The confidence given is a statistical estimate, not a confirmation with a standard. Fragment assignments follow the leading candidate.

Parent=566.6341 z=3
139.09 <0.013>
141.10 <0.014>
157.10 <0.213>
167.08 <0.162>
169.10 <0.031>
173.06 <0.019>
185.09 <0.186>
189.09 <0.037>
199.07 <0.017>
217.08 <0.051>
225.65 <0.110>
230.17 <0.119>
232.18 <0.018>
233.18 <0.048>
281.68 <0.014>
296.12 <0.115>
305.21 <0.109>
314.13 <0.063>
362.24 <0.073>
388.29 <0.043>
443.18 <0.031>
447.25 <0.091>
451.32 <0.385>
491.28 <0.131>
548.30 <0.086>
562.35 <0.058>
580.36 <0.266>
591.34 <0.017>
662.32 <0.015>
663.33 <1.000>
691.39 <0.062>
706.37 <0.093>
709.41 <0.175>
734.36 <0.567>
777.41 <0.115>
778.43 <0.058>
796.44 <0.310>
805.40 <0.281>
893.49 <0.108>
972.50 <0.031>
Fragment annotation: 451.32 y(1) | 580.36 y(2) | 709.41 y(3) | 796.44 y(4) | 893.49 y(5) | 447.25 y(5)²⁺ | 362.24 b(1) | 491.28 b(2) | 548.30 b(3) | 663.33 b(4) | 734.36 b(5) | 805.40 b(6) | 562.35 y(2)-H2O | 281.68 y(2)-H2O²⁺ | 691.39 y(3)-H2O | 778.43 y(4)-H2O | 706.37 a(5) | 777.41 a(6) | 141.10 int(AP-CO) | 157.10 int(PS-CO) | 167.08 int(PS-H2O) | 169.10 int(AP) | 173.06 int(GD) | 185.09 int(PS) | 189.09 int(SE-CO) | 199.07 int(SE-H2O) | 217.08 int(SE) | 296.12 int(PSE-H2O) | 314.13 int(PSE) | 443.18 int(PSEE) | 305.21 tag ion
Sequence: (+304.21)-GEGDAAPSEEK(+304.21) (99%)
Calculated monoisotopic mass: 1696.8765 Da; Mass error: +2.3 ppm; Bonds covered: 10 of 10; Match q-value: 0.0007; Protein: Neuromodulin (Gap43, P07936); Residues: 115-125; Species: Rattus norvegicus; Observed mass: 1696.880 Da

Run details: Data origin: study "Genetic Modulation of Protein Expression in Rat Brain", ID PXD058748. The material is from Rattus norvegicus. Recorded for this sample: material: whole brain. The peptides result from digestion with trypsin. Spectra were recorded on Orbitrap Fusion using HCD fragmentation.